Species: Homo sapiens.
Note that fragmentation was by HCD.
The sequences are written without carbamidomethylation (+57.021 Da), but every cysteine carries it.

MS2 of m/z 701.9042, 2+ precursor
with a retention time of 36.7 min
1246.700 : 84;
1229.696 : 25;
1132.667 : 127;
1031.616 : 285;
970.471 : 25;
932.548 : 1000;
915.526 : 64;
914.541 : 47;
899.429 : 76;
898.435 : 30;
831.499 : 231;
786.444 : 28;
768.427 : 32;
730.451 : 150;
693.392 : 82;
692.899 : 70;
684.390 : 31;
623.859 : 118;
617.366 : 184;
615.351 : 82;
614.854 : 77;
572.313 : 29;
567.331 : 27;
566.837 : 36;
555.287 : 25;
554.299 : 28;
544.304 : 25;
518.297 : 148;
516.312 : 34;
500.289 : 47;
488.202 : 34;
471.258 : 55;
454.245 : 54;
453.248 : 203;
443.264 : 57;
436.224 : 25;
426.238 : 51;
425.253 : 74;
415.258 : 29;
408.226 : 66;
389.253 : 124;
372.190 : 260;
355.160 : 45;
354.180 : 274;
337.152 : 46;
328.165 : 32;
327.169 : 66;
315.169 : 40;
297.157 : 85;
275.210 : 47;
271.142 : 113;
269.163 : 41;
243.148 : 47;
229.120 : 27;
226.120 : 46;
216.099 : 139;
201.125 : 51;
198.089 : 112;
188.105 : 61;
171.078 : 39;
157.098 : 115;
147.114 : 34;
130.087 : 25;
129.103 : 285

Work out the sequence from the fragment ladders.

With m/z 701.9042 and charge 2+, the precursor has a neutral mass of 1401.794 Da.

Take water plus a proton (19.018) as the start and read the y series from the C-terminus:
y1 147.114: +128.096 = K
y2 275.210: +128.096 = K
y3 389.253: +114.043 = N
y4 518.297: +129.044 = E
y5 617.366: +99.069 = V
y6 730.451: +113.085 = L/I
y7 831.499: +101.048 = T
y8 932.548: +101.049 = T
y9 1031.616: +99.068 = V
y10 1132.667: +101.051 = T
y11 1246.700: +114.033 = N
Delta mass, final y ion to intact peptide (MH+): 156.10 = a gap that fits R, or G + V (order open)

Start at 1.007 (a proton) and follow the b series from the N-terminus:
b(n) 157.098: +156.091 = a gap that fits R, or G + V (order open)
b(n) 271.142: +114.044 = N
b(n) 372.190: +101.048 = T
b(n) 471.258: +99.068 = V
b(n) 572.313: +101.055 = T
b(n) 786.444: +214.131 = a gap that fits L/I + T (order open)

Sequence with mass gaps: [156.091]NTVTTLVENKK. I and L are not distinguished.

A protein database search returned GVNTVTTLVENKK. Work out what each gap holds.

GV weighs 156.090, for the gap of 156.091.
Whole peptide: calculated 1401.783 Da, measured 1401.794.

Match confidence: 99%
Identified fragments:
| m/z | ion |
|---|---|
| 932.548 | y(8) |
| 129.103 | a(2) |
| 1031.616 | y(9) |
| 354.180 | b(4)-H2O |
| 372.190 | b(4) |
| 831.499 | y(7) |
| 453.248 | b(5)-H2O |
| 617.366 | y(5) |
| 730.451 | y(6) |
| 518.297 | y(4) |
| 216.099 | internal-NT |
| 1132.667 | y(10) |
| 389.253 | y(3) |
| 623.859 | y(11)^2 |
| 157.098 | b(2) |
| 271.142 | b(3) |
| 198.089 | internal-NT-H2O |
| 297.157 | internal-VNT-H2O |
| 1246.700 | y(11) |
| 615.351 | y(11)-NH3^2 |
| 693.392 | precursor-NH3^2 |
| 614.854 | y(11)-H2O^2 |
| 692.899 | precursor-H2O^2 |
| 915.526 | y(8)-NH3 |
| 188.105 | internal-NT-CO |
| 443.264 | a(5) |
| 471.258 | b(5) |
| 201.125 | internal-TV |
| 243.148 | a(3) |
| 914.541 | y(8)-H2O |
| 275.210 | y(2) |
| 500.289 | y(4)-H2O |
| 355.160 | b(4)-NH3 |
| 315.169 | internal-VNT |
| 566.837 | y(10)^2 |
| 147.114 | y(1) |
| 516.312 | y(9)^2 |
| 768.427 | b(8)-H2O |
| 572.313 | b(6) |
| 415.258 | internal-VTTL |
| 554.299 | b(6)-H2O |
| 786.444 | b(8) |
| 229.120 | internal-VE |
| 555.287 | b(6)-NH3 |
| 130.087 | y(1)-NH3 |